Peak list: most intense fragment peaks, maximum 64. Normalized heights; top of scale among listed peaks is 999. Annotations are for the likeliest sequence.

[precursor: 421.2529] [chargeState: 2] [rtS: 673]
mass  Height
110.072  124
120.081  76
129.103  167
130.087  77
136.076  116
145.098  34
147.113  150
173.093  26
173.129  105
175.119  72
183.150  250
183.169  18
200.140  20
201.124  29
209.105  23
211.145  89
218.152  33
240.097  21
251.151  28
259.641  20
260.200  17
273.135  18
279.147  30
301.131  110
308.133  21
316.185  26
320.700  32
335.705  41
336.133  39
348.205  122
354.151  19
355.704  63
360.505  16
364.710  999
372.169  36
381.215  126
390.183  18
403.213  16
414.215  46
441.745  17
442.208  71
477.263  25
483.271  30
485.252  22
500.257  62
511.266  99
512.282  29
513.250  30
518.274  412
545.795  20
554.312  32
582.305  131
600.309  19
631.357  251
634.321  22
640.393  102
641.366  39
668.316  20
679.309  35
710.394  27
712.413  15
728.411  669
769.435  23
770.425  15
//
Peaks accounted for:
y6++ 364.710
y6+ 728.411
y4+ 518.274
y5+ 631.357
a2+ 183.150
y1-H2O+ 129.103
y1+ 147.113
PIHYA internal 582.305
y3+ 381.215
immonium H 110.072
PIH internal 348.205
immonium Y 136.076
HY internal 301.131
PIHY internal 511.266
b2+ 211.145
y1-NH3+ 130.087
IHY internal 414.215
HYA internal 372.169
y2+ 218.152
y2-NH3+ 201.124
IH internal 251.151
y5++ 316.185
IHYA internal 485.252
y4++ 259.641
y2-H2O+ 200.140
HY-CO internal 273.135
Possible identities:
1. IPIHYAK | 0.99
Molecular formula: C41H64N10O9; Precursor error: +6.5 ppm; Share of listed intensity explained: 76%; Protein's organism: Nitratidesulfovibrio vulgaris; Order not shown by the fragments: none

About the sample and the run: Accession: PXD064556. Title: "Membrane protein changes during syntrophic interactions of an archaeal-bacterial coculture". Organisms in this study: Nitratidesulfovibrio vulgaris str. Hildenborough and Methanococcus maripaludis S2. Experimental condition: material: whole cells; medium: CCMA medium, anaerobic, 37 °C; time: stationary phase. Proteins were proteolysed with trypsin. The fragmentation method was HCD, and the measurements were made on Orbitrap Exploris 480.